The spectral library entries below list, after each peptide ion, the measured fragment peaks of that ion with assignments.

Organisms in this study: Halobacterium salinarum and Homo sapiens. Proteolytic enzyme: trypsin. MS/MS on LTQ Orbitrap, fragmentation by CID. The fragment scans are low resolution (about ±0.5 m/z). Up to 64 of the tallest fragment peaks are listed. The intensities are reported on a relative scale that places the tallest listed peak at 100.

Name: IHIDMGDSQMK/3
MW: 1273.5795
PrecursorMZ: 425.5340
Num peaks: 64
146.98 9 y1+
232.04 6
247.11 10 y4++
251.07 6 b2+
267.62 20
272.64 11
278.07 15 y2+
283.15 4
291.56 80
292.14 5
295.92 22
301.16 6
304.62 21 y5++
305.54 13
310.16 34
320.23 8
324.04 45
324.90 5
333.07 26 y6++
334.03 43 b6++
345.08 7
364.19 5 b3+
367.65 4
382.38 8
389.70 6
391.56 66 b7++
392.26 5
398.76 5 y7++
403.50 12
406.07 13 y3+
407.88 5
409.47 15
410.27 4
412.72 5
413.52 100
414.25 8
415.74 5
416.56 12
435.16 16 b8++
465.64 6
479.08 29 b4+
480.13 4 b4+ isotope
490.09 11 b9-H2O++
493.13 38 y4+
499.02 18 b9++
501.75 4
503.82 5
517.79 6
522.23 13
524.85 4
538.22 5
546.39 7
554.04 5
555.67 17 b10-H2O++
564.68 30 b10++
590.16 18 y5-H2O+
608.16 44 y5+
610.17 45 b5+
647.12 43
648.07 5
665.18 47 y6+
666.30 5 y6+ isotope
667.20 15 b6+
782.22 7 b7+
Certainty: 0.99

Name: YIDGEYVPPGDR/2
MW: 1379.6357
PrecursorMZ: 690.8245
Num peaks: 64
276.89 2
288.13 3
403.21 1
444.22 2
449.10 1
504.25 1
523.22 4 y5-H2O+
530.12 2
541.21 100 y5+
560.00 1
564.11 1
578.06 4 b5+
587.75 1
590.86 2
596.72 2
612.04 2
624.99 1
631.15 2
632.11 3
633.15 2
634.09 1
640.29 11 y6+
645.47 1
659.35 1
660.46 2
667.96 1
671.64 2
672.43 4
673.23 1
675.69 2
678.28 2
678.89 1
680.72 9
681.36 10 precursor-H2O++
681.96 5
725.14 2
727.19 3
741.08 7 b6+
748.22 3
749.25 2
765.27 2
786.97 2
795.11 2
803.32 11 y7+
812.16 5
822.16 10 b7-H2O+
839.41 1
840.11 71 b7+
840.75 1
849.24 7
850.23 4
851.33 1
875.22 1
905.21 2
905.99 3
932.37 2
962.40 3
963.31 2
976.17 1
989.38 2
1055.46 1
1091.24 2
1092.23 1
1104.38 9 y10+
Certainty: 0.99

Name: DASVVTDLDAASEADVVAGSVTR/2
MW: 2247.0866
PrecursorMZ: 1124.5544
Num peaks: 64
375.33 7 y3+
462.21 6 y4+
519.22 41 y5+
572.24 5 y6-H2O+
590.27 95 y6+
671.40 6 y7-H2O+
689.35 90 y7+
690.47 5 y7+ isotope
783.13 10 b8-H2O+
788.39 22 y8+
801.31 11 b8+
898.14 8 b9-H2O+
903.40 37 y9+
916.19 9 b9+
969.23 8 b10-H2O+
974.48 42 y10+
975.44 5 y10+ isotope
987.12 13 b10+
1040.19 24 b11-H2O+
1058.21 44 b11+
1058.75 4
1103.51 26 y11+
1106.40 16
1107.07 4
1145.08 5
1172.46 6 y12-H2O+
1190.44 71 y12+
1191.01 10
1191.65 4
1243.46 4 y13-H2O+
1256.33 19 b13-H2O+
1261.52 24 y13+
1274.19 17
1327.28 13
1328.28 4
1332.05 3
1332.56 17 y14+
1345.35 19 b14+
1442.34 6 b15-H2O+
1447.60 19 y15+
1460.18 15
1523.42 4
1541.27 25
1541.78 8 b16-H2O+
1559.41 62 b16+
1560.53 14
1622.50 5
1639.91 5
1640.47 30 b17-H2O+
1658.39 100 b17+
1659.32 12 b17+ isotope
1675.85 7 y17+
1711.46 19
1729.39 43
1730.02 7
1730.66 4
1768.48 5
1776.63 11 y18+
1786.42 12
1855.44 7
1873.40 21
1874.04 5
1875.77 4 y19+
1954.53 11
Certainty: 0.99